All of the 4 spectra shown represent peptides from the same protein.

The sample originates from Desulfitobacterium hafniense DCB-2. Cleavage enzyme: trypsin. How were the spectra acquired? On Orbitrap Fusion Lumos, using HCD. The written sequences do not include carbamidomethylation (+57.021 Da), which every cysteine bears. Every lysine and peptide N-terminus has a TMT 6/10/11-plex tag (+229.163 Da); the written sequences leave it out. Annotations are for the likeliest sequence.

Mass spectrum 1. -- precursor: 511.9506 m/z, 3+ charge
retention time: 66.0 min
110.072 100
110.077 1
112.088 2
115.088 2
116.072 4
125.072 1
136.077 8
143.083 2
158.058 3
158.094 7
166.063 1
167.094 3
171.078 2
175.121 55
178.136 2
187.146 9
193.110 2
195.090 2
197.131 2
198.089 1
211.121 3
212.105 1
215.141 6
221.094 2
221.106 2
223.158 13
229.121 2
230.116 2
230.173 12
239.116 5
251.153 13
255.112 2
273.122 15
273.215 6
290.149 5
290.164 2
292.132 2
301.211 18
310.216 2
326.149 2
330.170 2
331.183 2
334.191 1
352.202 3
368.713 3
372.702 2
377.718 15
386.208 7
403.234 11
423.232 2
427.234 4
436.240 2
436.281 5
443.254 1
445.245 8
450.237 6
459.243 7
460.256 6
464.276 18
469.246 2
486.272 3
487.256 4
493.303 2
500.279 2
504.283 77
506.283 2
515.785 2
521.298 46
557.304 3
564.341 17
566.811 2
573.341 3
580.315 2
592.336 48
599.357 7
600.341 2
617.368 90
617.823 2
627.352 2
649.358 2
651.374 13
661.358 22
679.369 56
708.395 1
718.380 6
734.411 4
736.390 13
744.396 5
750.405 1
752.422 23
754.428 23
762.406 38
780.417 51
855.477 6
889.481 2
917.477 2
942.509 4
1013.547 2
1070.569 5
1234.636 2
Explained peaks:
175.121 y1 +R
290.149 y2 +D
403.234 y3 +L
504.283 y4 +T
617.368 y5 +L
754.428 y6 +H
377.718 y6(2+)
855.477 y7 +T
942.509 y8 +S
1013.547 y9 +A
1070.569 y10 +G
301.211 b1 +A
464.276 b2 +Y
521.298 b3 +G
592.336 b4 +A
679.369 b5 +S
780.417 b6 +T
917.477 b7 +H
459.243 b7(2+)
515.785 b8(2+) +L
158.094 y1-NH3
273.122 y2-NH3
386.208 y3-NH3
486.272 y4-H2O
487.256 y4-NH3
599.357 y5-H2O
600.341 y5-NH3
368.713 y6-H2O(2+)
661.358 b5-H2O
762.406 b6-H2O
450.237 b7-H2O(2+)
557.304 b9-H2O(2+)
273.215 a1
436.281 a2
493.303 a3
564.341 a4
651.374 a5
752.422 a6
889.481 a7
187.146 internal LT-CO
197.131 internal LT-H2O
211.121 internal TH-CO
215.141 internal LT
221.094 internal YG
221.106 internal TH-H2O
223.158 internal HL-CO
229.121 internal LD
239.116 internal TH
251.153 internal HL
292.132 internal YGA
326.149 internal STH
330.170 internal TLD
334.191 internal THL-H2O
352.202 internal THL
443.254 internal LTLD
110.072 H immonium
112.088 R-NH3 immonium
136.077 Y immonium
230.173 intact tag
Best candidate: AYGASTHLTLDR (confidence 99%)

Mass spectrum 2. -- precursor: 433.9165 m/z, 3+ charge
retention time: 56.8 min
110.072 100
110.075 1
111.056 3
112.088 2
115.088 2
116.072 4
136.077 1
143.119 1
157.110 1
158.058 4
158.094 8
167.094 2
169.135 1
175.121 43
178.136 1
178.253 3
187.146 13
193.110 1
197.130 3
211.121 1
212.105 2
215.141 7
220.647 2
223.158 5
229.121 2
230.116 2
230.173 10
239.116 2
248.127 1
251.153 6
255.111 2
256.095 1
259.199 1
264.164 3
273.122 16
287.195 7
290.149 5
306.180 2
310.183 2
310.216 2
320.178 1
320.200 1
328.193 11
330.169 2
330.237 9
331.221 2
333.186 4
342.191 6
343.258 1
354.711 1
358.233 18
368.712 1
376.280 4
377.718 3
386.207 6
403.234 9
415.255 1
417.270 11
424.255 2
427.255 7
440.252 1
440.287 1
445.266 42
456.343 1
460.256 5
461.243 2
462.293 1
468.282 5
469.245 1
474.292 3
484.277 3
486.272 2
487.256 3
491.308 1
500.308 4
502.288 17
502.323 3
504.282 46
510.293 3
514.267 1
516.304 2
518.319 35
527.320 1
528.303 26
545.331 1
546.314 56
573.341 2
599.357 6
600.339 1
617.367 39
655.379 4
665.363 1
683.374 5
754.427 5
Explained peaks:
175.121 y1 +R
290.149 y2 +D
403.234 y3 +L
504.282 y4 +T
617.367 y5 +L
754.427 y6 +H
377.718 y6(2+)
287.195 b1 +G
358.233 b2 +A
445.266 b3 +S
546.314 b4 +T
683.374 b5 +H
342.191 b5(2+)
157.110 y1-H2O
158.094 y1-NH3
273.122 y2-NH3
386.207 y3-NH3
486.272 y4-H2O
487.256 y4-NH3
599.357 y5-H2O
600.339 y5-NH3
368.712 y6-H2O(2+)
427.255 b3-H2O
528.303 b4-H2O
665.363 b5-H2O
333.186 b5-H2O(2+)
440.252 b7-H2O(2+)
259.199 a1
330.237 a2
417.270 a3
518.319 a4
655.379 a5
187.146 internal LT-CO
197.130 internal LT-H2O
211.121 internal TH-CO
215.141 internal LT
223.158 internal HL-CO
229.121 internal LD
239.116 internal TH
251.153 internal HL
330.169 internal TLD
110.072 H immonium
112.088 R-NH3 immonium
230.173 intact tag
Best candidate: GASTHLTLDR (confidence 99%)

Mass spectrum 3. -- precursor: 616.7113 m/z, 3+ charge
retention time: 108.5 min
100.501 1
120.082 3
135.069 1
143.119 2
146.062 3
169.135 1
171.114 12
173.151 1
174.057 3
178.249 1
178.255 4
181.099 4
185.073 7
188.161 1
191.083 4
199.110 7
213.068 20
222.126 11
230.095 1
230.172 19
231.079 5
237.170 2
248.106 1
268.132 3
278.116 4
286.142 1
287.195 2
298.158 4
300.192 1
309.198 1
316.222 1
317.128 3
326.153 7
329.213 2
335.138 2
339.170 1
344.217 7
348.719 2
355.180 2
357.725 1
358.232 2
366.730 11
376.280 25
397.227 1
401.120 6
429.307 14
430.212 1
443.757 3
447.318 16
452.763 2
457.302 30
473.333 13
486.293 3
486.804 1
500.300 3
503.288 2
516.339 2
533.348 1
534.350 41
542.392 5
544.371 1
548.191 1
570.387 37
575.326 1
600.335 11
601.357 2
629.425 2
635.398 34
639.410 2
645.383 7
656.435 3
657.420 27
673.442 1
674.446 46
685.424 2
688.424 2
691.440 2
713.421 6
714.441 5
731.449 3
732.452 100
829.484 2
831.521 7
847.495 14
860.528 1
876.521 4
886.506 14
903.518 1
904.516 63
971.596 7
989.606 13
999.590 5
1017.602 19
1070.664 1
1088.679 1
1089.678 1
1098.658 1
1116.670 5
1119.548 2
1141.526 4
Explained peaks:
376.280 y1 +K
447.318 y2 +A
534.350 y3 +S
635.398 y4 +T
732.452 y5 +P
366.730 y5(2+)
831.521 y6 +V
287.195 b1 +G
344.217 b2 +G
457.302 b3 +I
570.387 b4 +L
657.420 b5 +S
847.495 b6 +W(kyn)
904.516 b7 +G
1017.602 b8 +I
1116.670 b9 +V
516.339 y3-H2O
309.198 y4-H2O(2+)
714.441 y5-H2O
357.725 y5-H2O(2+)
639.410 b5-H2O
829.484 b6-H2O
886.506 b7-H2O
999.590 b8-H2O
1098.658 b9-H2O
316.222 a2
429.307 a3
542.392 a4
629.425 a5
876.521 a7
989.606 a8
1088.679 a9
143.119 internal GI-CO
171.114 internal GI
181.099 internal PT-H2O
199.110 internal PT
248.106 internal W(kyn)G
268.132 internal PTS-H2O
278.116 internal SW(kyn)
286.142 internal PTS
317.128 internal SW(kyn)G-H2O
335.138 internal SW(kyn)G
230.172 intact tag
1089.678 a9+i
Best candidate: GGILSW(kyn)GIVPTSAK (confidence 90%)

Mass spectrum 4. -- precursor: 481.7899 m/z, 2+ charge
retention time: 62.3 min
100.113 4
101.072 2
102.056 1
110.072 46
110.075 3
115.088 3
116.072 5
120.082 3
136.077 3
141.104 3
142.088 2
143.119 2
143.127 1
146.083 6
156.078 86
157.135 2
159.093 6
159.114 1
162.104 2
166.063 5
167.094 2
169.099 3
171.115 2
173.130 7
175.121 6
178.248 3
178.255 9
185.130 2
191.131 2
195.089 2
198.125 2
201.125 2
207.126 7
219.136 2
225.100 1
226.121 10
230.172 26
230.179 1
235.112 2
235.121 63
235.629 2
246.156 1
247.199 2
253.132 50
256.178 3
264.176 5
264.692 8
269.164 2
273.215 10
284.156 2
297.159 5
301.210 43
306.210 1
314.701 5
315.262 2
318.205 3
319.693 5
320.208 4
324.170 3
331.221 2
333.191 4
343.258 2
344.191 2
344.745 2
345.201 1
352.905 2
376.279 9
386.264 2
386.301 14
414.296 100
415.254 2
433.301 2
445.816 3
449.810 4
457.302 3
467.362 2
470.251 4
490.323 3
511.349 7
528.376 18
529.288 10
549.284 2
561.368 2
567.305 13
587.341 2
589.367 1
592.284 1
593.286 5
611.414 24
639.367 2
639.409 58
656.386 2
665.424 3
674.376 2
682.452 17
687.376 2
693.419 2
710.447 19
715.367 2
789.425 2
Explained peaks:
156.078 y1 +H
253.132 y2 +P
324.170 y3 +A
549.284 y5 +PQ
301.210 b1 +A
414.296 b2 +L
511.349 b3 +P
639.409 b4 +Q
710.447 b5 +A
235.121 y2-H2O
693.419 b5-NH3
273.215 a1
386.301 a2
611.414 a4
682.452 a5
141.104 internal AP-CO
169.099 internal AP
198.125 internal PQ-CO
226.121 internal PQ
297.159 internal PQA
101.072 Q immonium
110.072 H immonium
230.172 intact tag
Best candidate: ALPQAPH (confidence 95%)

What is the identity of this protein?
Methionine synthase (Dhaf_2318, B8FTB5).

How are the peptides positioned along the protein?
ALPQAPH (34-40), AYGASTHLTLDR (200-211), GASTHLTLDR (202-211), GGILSWGIVPTSAK (278-291).

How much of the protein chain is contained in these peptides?
The peptides cover 33 of the 357 residues, i.e. 9%.